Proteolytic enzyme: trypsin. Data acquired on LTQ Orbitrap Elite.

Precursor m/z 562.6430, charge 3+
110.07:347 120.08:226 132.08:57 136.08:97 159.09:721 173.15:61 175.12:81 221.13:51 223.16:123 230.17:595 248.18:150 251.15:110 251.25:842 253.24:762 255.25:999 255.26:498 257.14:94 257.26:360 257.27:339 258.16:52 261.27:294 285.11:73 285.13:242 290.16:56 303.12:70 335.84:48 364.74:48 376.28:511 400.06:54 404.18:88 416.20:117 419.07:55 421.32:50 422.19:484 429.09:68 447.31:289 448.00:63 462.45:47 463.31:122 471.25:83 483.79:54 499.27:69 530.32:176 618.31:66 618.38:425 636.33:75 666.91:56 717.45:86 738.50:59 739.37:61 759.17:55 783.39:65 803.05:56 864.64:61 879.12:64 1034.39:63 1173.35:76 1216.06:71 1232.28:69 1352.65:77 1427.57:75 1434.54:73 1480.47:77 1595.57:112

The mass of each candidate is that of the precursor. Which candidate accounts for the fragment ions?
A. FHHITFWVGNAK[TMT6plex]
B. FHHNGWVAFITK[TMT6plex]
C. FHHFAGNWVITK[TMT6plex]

Result: A, FHHITFWVGNAK[TMT6plex]. Matched b and y ions: 8 for A, 3 for B and 3 for C.

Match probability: 0.99
Labelled peaks:
110.07: immonium H
120.08: immonium F
159.09: immonium W
230.17: whole tag
257.14: a2
285.13: b2
376.28: y1
404.18: b3-18
422.19: b3
447.31: y2
499.27: internal-HITF
618.31: b5-18
618.38: y4
636.33: b5
717.45: y5
783.39: b6